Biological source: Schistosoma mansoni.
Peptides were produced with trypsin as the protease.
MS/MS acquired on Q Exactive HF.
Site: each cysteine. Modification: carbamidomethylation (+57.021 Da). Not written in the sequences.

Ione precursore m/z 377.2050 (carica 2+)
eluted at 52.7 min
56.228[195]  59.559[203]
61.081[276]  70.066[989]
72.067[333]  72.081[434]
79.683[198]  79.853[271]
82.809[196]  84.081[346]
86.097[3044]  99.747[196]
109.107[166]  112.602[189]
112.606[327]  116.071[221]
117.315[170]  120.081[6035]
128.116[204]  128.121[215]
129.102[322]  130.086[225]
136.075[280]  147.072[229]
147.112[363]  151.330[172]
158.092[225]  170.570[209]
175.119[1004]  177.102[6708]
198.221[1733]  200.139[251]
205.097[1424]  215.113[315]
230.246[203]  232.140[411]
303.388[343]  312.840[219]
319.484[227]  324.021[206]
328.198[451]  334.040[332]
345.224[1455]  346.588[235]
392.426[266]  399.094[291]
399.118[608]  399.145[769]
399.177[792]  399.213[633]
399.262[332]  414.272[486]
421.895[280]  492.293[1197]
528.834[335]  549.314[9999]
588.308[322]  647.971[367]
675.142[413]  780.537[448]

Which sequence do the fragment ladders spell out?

Precursor record: m/z 377.2050 | charge 2+ | neutral mass 752.395 Da.

y series, C-terminal residue first, counted from water plus a proton (19.018):
y1 175.119: +156.101 = R
y2 232.140: +57.021 = G
y3 345.224: +113.084 = L/I
y4 492.293: +147.069 = F
y5 549.314: +57.021 = G
Subtract the last y ion from the whole peptide (MH+): 204.09 = tentatively F + G, order unknown

Together the steps give [204.09]GFLGR, with each open stretch written as its mass. Mass does not tell L from I, so L stands for either.

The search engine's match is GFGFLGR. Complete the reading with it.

204.09 = GF (calculated 204.090)
Total: 752.397 Da calculated, 752.395 Da from the precursor.

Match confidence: secure
Peak annotations:
86.097	imm L/I
120.081	imm F
158.092	y1-NH3
175.119	y1
177.102	a2
205.097	b2
215.113	y2-NH3
232.140	y2
328.198	y3-NH3
345.224	y3
492.293	y4
549.314	y5